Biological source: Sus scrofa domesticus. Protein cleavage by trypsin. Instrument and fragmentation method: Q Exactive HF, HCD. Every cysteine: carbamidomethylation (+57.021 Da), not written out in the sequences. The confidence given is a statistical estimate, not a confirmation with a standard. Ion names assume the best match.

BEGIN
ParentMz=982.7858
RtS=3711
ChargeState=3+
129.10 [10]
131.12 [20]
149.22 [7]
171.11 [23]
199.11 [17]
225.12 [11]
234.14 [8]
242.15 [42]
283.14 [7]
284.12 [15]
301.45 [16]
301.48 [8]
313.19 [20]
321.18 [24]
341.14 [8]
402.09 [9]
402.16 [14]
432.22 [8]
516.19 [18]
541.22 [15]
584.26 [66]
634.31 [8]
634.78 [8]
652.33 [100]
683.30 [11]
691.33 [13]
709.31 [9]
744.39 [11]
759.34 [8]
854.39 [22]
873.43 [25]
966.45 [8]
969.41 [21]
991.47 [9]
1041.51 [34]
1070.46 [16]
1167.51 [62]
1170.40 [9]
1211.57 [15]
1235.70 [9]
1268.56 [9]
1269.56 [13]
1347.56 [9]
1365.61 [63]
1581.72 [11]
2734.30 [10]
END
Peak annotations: y1-H2O 129.10, internal PT-CO 171.11, internal PT 199.11, b2-NH3 225.12, y2 234.14, b2 242.15, internal APD 284.12, b3 313.19, y3 321.18, internal PDAG 341.14, internal PTDSD 516.19, internal PDAGAE 541.22, y11 2+ 584.26, y6-H2O 634.31, y12 2+ 634.78, y6 652.33, y13 2+ 683.30, b14 2+ 691.33, b7 744.39, y8 854.39, b8 873.43, y9 969.41, b10 1041.51, y10 1070.46, y11 1167.51, y12 1268.56, y12 iso1 1269.56, y13 1365.61, b16 1581.72
Top hit: IQASSEKEPAPDAGAEPTPTDSDPAYSSK, high
Mods: none; Molecular formula: C124H192N32O51; Calculated mass: 2945.3414 Da; Error: -2.0 ppm; Matched intensity: 80%; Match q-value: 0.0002; Neutral mass: 2945.336 Da; Order taken from the database: I1-Q2, S4-K7, P9-A10, P11-G14, A15-E16, S22-D23, P24-Y26, S28-K29